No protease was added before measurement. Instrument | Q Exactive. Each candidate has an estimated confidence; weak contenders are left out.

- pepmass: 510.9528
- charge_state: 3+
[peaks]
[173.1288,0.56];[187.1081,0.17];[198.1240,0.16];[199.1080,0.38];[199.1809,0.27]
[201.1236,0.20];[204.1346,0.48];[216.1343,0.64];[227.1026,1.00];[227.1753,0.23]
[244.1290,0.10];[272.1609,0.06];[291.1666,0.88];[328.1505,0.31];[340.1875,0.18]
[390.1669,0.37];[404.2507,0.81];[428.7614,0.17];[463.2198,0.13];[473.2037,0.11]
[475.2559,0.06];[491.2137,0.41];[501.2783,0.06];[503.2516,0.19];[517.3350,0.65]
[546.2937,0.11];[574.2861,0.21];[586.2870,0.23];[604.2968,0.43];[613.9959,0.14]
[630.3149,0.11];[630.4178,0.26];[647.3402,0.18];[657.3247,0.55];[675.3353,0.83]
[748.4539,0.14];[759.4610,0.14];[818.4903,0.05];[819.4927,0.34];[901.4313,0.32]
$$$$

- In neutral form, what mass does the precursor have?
  By the relation M = (m/z − 1.00728) × 3, M is 1529.837 Da.

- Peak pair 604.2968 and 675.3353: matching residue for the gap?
  It works out to 71.0385, which fits alanine (A) (residue mass 71.0371).

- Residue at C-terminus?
  G = glycine.

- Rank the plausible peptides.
  * TPEYLAPEIILSKG, 99%

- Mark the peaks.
  204.1346 = y2 | 291.1666 = y3 | 404.2507 = y4 | 517.3350 = y5 | 630.4178 = y6 | 759.4610 = y7 | 428.7614 = y8^2 | 199.1080 = b2 | 328.1505 = b3 | 491.2137 = b4 | 604.2968 = b5 | 675.3353 = b6 | 901.4313 = b8 | 187.1081 = y2-NH3 | 473.2037 = b4-H2O | 586.2870 = b5-H2O | 657.3247 = b6-H2O | 463.2198 = a4 | 647.3402 = a6 | 173.1288 = int(LS-CO) | 198.1240 = int(SK-H2O) | 199.1809 = int(II-CO) | 201.1236 = int(LS) | 216.1343 = int(SK) | 227.1026 = int(PE) | 227.1753 = int(II) | 340.1875 = int(PEI) | 390.1669 = int(PEY) | 503.2516 = int(PEYL) | 574.2861 = int(PEYLA)

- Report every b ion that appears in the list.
  b2, b3, b4, b5, b6 and b8.